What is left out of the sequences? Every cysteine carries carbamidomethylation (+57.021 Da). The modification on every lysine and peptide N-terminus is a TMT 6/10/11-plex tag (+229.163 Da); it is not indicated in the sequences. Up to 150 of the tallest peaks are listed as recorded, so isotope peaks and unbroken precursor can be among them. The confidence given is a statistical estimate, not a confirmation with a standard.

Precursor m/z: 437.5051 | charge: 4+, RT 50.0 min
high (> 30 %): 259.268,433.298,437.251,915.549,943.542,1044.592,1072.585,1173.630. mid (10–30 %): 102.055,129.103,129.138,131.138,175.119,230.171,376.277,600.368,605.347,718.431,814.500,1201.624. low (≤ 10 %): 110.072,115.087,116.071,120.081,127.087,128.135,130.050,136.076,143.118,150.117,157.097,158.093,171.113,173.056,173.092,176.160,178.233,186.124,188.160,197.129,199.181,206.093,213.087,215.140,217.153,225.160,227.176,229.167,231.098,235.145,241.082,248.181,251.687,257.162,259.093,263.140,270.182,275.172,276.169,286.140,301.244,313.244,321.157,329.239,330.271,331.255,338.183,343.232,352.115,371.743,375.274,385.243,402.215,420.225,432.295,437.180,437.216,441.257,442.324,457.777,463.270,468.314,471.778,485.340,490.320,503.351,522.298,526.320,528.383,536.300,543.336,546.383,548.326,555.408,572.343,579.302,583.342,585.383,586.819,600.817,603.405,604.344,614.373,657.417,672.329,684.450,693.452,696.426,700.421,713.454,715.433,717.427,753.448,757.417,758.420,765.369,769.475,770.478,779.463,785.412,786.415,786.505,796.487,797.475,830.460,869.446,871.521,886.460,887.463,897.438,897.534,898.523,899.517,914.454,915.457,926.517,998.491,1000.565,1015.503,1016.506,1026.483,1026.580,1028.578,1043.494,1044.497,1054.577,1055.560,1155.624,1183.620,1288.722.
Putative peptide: VRDLTEEELGK - 0.99
Modified residues: only the fixed ones
Matched intensity: 60%
Backbone bonds with an ion: 10 of 10
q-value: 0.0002
Protein: Small ribosomal subunit protein uS13 (rpsM, P20282)
Position in protein: 45-55
Precursor neutral mass: 1745.991 Da
Stretches of unproven order: none
Matched peaks:
- 376.277: y1+
- 433.298: y2+
- 217.153: y2++
- 546.383: y3+
- 329.239: b1+
- 485.340: b2+
- 600.368: b3+
- 713.454: b4+
- 814.500: b5+
- 943.542: b6+
- 1072.585: b7+
- 1201.624: b8+
- 657.417: y4-H2O+
- 468.314: b2-NH3+
- 583.342: b3-NH3+
- 696.426: b4-NH3+
- 796.487: b5-H2O+
- 797.475: b5-NH3+
- 926.517: b6-NH3+
- 463.270: b6-H2O++
- 1054.577: b7-H2O+
- 1055.560: b7-NH3+
- 1183.620: b8-H2O+
- 301.244: a1+
- 786.505: a5+
- 915.549: a6+
- 1044.592: a7+
- 1173.630: a8+
- 143.118: internal LG-CO
- 171.113: internal LG
- 197.129: internal LT-H2O
- 213.087: internal TE-H2O
- 215.140: internal LT
- 231.098: internal TE
- 241.082: internal EE-H2O
- 259.093: internal EE
- 102.055: immonium E
- 230.171: intact tag
- 128.135: reporter ion
- 129.138: reporter ion
- 131.138: reporter ion

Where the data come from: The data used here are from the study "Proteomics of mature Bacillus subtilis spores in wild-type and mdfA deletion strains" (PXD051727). The biological source of the sample is Bacillus subtilis PY79. Sample conditions: strain: PY79; material: mature spores; extract: high pH reversed-phase peptide fraction; fraction: 2. Proteins were cut into peptides with trypsin. Acquired on Orbitrap Fusion.